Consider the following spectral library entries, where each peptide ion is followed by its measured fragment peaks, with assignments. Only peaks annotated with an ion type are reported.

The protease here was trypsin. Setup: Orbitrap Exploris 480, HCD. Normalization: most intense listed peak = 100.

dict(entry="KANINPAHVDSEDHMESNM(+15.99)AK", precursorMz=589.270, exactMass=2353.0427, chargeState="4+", mz=np.array([101.107, 102.055, 104.053, 110.071, 129.102, 130.086, 147.113, 183.113, 200.139, 218.150, 423.733, 450.205, 482.205, 510.243, 524.282, 539.718, 541.310, 566.258, 573.268, 573.517, 584.765, 585.014, 585.264, 605.250, 663.960, 695.303, 696.330, 705.268, 709.399, 718.978, 722.799, 742.655, 746.293, 754.802, 762.345, 823.334, 826.344, 907.380, 964.396]), h=np.array([6, 7, 9, 87, 100, 18, 33, 6, 18, 8, 30, 8, 17, 25, 13, 8, 23, 9, 29, 29, 15, 35, 33, 8, 7, 21, 21, 18, 36, 7, 8, 13, 6, 21, 15, 19, 27, 10, 10]), annotation=["a1", "imm. E", "imm. M", "imm. H", "y1-H2O", "y1-NH3", "y1", "b2-NH3", "b2", "y2", "b8²⁺", "y8-CH4SO²⁺", "y8²⁺", "b14³⁺", "b5-NH3", "y9²⁺", "b5", "y5", "precursor-CH4SO⁴⁺", "precursor-CH4SO⁴⁺ M+1", "precursor-H2O⁴⁺", "precursor-NH3⁴⁺", "precursor-NH3⁴⁺ M+1", "y16³⁺", "b18³⁺", "y6", "b13²⁺", "y12²⁺", "b7", "y19³⁺", "y13-CH4SO²⁺", "y20³⁺", "y13-NH3²⁺", "y13²⁺", "y7-CH4SO", "y14²⁺", "y7", "y16²⁺", "y17²⁺"])
Assignment confidence: 99%

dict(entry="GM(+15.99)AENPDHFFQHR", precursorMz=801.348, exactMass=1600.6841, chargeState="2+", mz=np.array([110.072, 141.066, 175.119, 201.087, 205.064, 212.103, 276.101, 312.178, 315.129, 341.146, 405.142, 436.219, 440.238, 455.188, 519.187, 533.254, 542.258, 587.306, 590.773, 599.280, 654.799, 655.295, 663.801, 690.816, 699.319, 731.277, 734.374, 769.351, 792.356, 792.844, 804.322, 868.331, 871.431, 986.456, 1015.404, 1065.509, 1066.480, 1083.512, 1098.472, 1162.474, 1180.540, 1197.555, 1226.525, 1290.540, 1326.601, 1363.588, 1397.629, 1427.600]), h=np.array([3, 2, 21, 4, 14, 4, 10, 9, 6, 3, 6, 5, 7, 4, 4, 3, 16, 11, 4, 17, 3, 3, 5, 2, 13, 2, 16, 100, 17, 17, 3, 3, 26, 6, 2, 3, 3, 47, 2, 2, 2, 14, 2, 3, 5, 2, 4, 3]), annotation=["imm. H", "b2-CH4SO", "y1", "AE internal", "b2", "b3-CH4SO", "b3", "y2", "AEN internal", "b4-CH4SO", "b4", "y6²⁺", "y3", "b5-CH4SO", "b5", "y8-H2O²⁺", "y8²⁺", "y4", "y9-NH3²⁺", "y9²⁺", "y10-H2O²⁺", "y10-NH3²⁺", "y10²⁺", "y11-NH3²⁺", "y11²⁺", "b7", "y5", "precursor-CH4SO²⁺", "precursor-H2O²⁺", "precursor-NH3²⁺", "b8-CH4SO", "b8", "y6", "y7", "b9", "y8-H2O", "y8-NH3", "y8", "b10-CH4SO", "b10", "y9-NH3", "y9", "b11-CH4SO", "b11", "y10", "b12-CH4SO", "y11", "b12"])
Assignment confidence: 99%

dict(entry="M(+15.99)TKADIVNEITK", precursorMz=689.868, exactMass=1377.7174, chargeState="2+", mz=np.array([102.055, 129.102, 130.086, 147.113, 230.150, 248.161, 249.090, 509.748, 565.824, 604.323, 657.870, 703.402, 816.484, 931.509, 1002.553, 1018.488, 1130.649, 1204.631, 1232.636]), h=np.array([8, 100, 25, 67, 8, 29, 10, 7, 17, 9, 33, 10, 20, 17, 32, 14, 10, 7, 21]), annotation=["imm. E", "y1-H2O", "y1-NH3", "y1", "y2-H2O", "y2", "b2", "b9²⁺", "y10²⁺", "y5", "precursor-CH4SO²⁺", "y6", "y7", "y8", "y9", "b9", "y10", "a11", "b11"])
Assignment confidence: 99%

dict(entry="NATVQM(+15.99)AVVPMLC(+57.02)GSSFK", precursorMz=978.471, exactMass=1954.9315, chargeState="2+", mz=np.array([101.071, 129.102, 147.113, 158.092, 173.128, 186.088, 201.124, 228.134, 269.124, 276.101, 287.135, 318.148, 329.181, 347.138, 368.192, 386.203, 446.207, 496.247, 514.262, 525.267, 643.289, 661.294, 714.322, 715.311, 732.334, 767.408, 776.870, 798.383, 813.396, 814.381, 831.401, 866.472, 912.458, 913.453, 930.465, 946.480, 1008.459, 1026.475, 1125.543, 1224.613, 1295.650, 1378.693, 1442.687, 1506.739, 1553.710, 1570.742]), h=np.array([3, 3, 5, 4, 4, 11, 5, 4, 26, 4, 11, 3, 4, 4, 19, 4, 6, 2, 4, 6, 3, 5, 4, 6, 8, 2, 7, 8, 4, 7, 9, 2, 3, 5, 5, 3, 2, 100, 39, 20, 21, 5, 13, 4, 6, 10]), annotation=["imm. Q", "y1-H2O", "y1", "a2", "TV-CO internal", "b2", "TV internal", "VQ internal", "b3-H2O", "QM(+15.99) internal", "b3", "M(+15.99)AV internal", "TVQ internal", "QM(+15.99)A internal", "b4-H2O", "b4", "VQM(+15.99)A internal", "b5-H2O", "b5", "y5", "b6-H2O", "b6", "b7-H2O", "b7-NH3", "b7", "b8-CH4SO", "y14-H2O²⁺", "y7", "b8-H2O", "b8-NH3", "b8", "b9-CH4SO", "b9-H2O", "b9-NH3", "b9", "precursor-CH4SO²⁺", "y9-H2O", "y9", "y10", "y11", "y12", "y13-CH4SO", "y13", "y14-CH4SO", "y14-NH3", "y14"])
Assignment confidence: 99%